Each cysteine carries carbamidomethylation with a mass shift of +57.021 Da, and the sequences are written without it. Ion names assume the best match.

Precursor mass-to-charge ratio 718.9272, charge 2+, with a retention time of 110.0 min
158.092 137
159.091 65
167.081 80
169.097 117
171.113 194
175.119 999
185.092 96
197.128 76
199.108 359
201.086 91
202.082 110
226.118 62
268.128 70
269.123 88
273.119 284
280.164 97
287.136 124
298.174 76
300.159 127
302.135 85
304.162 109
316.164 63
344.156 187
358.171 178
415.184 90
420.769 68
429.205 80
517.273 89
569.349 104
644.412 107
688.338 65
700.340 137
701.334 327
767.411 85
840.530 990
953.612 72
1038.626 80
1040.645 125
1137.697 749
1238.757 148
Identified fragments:
175.119: y1 +R
644.412: y6
840.530: y8 +PV
420.769: y8(2+)
953.612: y9 +L
1040.645: y10 +S
1137.697: y11 +P
569.349: y11(2+)
1238.757: y12 +T
199.108: b2 +TP
300.159: b3 +T
158.092: y1-NH3
171.113: a2
167.081: PS-H2O internal
185.092: PS internal
197.128: PV internal
280.164: PSL-H2O internal
298.174: PSL internal
Likeliest peptide: TPTPSLPVSVVLAR (confidence 0.99)
Mods: none | Calculated monoisotopic mass: 1435.8399 Da | Precursor error: -0.0 ppm | Bonds covered: 7 of 13 | Taxon: Cupriavidus metallidurans | Observed mass: 1435.840 Da | Order taken from the database: T1-P2, P7-V8, S9-A13

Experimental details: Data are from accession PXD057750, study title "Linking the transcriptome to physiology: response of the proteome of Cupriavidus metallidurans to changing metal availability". The sample derives from Cupriavidus metallidurans CH34. Recorded for this sample: medium: Tris-buffered mineral salt medium with sodium gluconate. The digesting enzyme was trypsin. Fragment spectra were generated by HCD and measured on Orbitrap Exploris 480.